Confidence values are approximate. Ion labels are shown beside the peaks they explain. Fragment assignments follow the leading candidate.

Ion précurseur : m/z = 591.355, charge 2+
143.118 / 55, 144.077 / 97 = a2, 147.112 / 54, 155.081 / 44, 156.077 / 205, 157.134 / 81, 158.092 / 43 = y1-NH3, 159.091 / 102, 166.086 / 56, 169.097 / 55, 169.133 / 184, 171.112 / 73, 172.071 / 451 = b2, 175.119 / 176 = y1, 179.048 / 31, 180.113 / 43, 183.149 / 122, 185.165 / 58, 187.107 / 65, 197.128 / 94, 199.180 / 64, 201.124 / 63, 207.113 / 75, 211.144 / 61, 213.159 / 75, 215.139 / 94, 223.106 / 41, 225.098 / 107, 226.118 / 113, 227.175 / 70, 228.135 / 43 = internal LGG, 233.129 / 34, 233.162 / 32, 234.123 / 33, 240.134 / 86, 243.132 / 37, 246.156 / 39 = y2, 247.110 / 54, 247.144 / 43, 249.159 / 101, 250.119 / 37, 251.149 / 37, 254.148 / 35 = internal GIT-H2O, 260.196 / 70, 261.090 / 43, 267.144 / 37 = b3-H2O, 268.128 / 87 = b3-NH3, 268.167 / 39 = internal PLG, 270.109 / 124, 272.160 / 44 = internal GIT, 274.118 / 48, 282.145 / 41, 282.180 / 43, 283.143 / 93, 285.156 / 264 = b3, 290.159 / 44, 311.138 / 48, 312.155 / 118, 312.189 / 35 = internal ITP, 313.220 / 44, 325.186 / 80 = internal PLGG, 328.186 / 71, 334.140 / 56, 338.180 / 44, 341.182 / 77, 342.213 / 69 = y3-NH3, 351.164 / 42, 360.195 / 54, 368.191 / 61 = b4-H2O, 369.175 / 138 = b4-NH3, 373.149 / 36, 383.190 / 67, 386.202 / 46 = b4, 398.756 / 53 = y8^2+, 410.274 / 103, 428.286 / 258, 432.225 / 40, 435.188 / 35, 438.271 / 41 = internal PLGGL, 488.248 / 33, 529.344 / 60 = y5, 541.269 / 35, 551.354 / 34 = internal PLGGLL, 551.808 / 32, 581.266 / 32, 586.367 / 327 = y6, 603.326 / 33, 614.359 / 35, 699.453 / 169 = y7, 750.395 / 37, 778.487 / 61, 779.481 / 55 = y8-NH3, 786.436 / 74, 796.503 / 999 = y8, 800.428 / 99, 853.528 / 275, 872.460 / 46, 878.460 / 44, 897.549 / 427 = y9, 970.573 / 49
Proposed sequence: NGITPLGGLLAR
Probability: 0.99
Close rivals: none
Elemental formula: C52H92N16O15
Theoretical neutral mass: 1180.6928 Da
Cleavages seen: 8 of 11
From protein: homocitrate synthase (MMYC01_204791, A0A175W3F7)
Position in protein: 261-272
Species: Madurella mycetomatis
Residues the ladder does not order: N1-G2, G8-L10

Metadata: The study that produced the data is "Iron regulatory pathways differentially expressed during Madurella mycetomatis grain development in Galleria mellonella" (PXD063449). In terms of species, the sample is from Madurella mycetomatis. Conditions of this sample: strain: MM55; material: mycelia; treatment: iron limitation; time: 7 days; medium: iron-deplete yeast nitrogen base with glucose and glutamine, pH 6.5; extract: SDS lysate, FASP tryptic digest. Protein digestion was performed with trypsin. Acquisition: HCD on Q Exactive.